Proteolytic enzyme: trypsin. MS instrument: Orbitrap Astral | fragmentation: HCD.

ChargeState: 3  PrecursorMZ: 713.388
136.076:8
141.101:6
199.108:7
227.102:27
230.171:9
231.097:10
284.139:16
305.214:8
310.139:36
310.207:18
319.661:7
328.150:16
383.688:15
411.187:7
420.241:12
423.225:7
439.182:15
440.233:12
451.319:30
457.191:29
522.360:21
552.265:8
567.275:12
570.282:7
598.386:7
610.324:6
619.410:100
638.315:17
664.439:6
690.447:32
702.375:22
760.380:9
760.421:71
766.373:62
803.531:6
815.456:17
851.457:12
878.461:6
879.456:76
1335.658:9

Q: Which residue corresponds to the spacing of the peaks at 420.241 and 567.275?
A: The spacing comes out at 147.034. That corresponds to methionine (M) with oxidation, residue mass 147.035.

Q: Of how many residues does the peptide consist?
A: The peptide has 14 residues.

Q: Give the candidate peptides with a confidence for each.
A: (tmtpro)-DM(ox)AQLPETEIAPAK(tmtpro)
Probability correct: 0.90

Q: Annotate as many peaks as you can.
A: 199.11 (PE-CO internal) | 227.10 (PE internal) | 231.10 (ET internal) | 305.21 (intact tag) | 310.14 (PET-H2O internal) | 310.21 (y3++) | 328.15 (PET internal) | 420.24 (b1+) | 451.32 (y1+) | 457.19 (PETE internal) | 522.36 (y2+) | 567.28 (b2+) | 610.32 (a3+) | 619.41 (y3+) | 638.32 (b3+) | 690.45 (y4+) | 702.38 (b4-CH4SO+) | 766.37 (b4+) | 803.53 (y5+) | 815.46 (b5-CH4SO+) | 851.46 (y13-NH3++) | 879.46 (b5+)